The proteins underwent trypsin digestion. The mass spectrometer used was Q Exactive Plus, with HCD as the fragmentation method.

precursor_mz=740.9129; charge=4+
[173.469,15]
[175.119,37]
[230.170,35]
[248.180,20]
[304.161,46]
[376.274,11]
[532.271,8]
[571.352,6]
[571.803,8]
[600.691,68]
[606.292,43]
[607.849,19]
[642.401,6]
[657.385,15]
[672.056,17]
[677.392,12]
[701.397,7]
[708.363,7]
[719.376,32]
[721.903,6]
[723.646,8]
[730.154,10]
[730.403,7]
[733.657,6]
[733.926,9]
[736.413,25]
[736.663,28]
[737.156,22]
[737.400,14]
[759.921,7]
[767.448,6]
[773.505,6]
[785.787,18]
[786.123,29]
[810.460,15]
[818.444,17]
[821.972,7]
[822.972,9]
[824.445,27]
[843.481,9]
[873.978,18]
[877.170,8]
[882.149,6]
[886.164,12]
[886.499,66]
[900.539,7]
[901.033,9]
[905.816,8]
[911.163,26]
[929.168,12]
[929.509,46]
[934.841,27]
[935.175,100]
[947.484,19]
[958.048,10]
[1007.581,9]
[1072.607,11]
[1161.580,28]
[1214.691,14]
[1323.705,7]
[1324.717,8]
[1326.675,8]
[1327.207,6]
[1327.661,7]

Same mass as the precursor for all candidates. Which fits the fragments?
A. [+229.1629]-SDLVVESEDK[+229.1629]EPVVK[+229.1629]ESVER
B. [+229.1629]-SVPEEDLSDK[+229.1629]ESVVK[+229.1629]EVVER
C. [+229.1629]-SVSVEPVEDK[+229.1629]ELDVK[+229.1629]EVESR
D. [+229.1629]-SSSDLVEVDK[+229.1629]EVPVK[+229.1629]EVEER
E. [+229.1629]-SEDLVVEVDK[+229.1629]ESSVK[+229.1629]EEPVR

D

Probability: 0.99
Peaks accounted for:
ion	m/z
y11+++	600.691
b18+++	886.499
b19+++	929.509
y2+	304.161
b4+	606.292
y1+	175.119
tag ion	230.170
b5+	719.376
y16+++ iso1	786.123
precursor-NH3++++	736.663
b9+	1161.580
b11++	824.445
precursor-H2O++++	736.413
y8++	607.849
b7+	947.484
y16+++	785.787
b12++	873.978
y13+++	672.056
b6+	818.444
b16+++	810.460
y9++	657.385
y8+	1214.691
y12++	958.048
b17+++	843.481
y11++ iso1	901.033
y13++	1007.581
y4+	532.271
b10++	759.921
y11++	900.539
internal EVDK[+229.1629]	701.397
y19+++	882.149
b15+++	767.448
y10++	721.903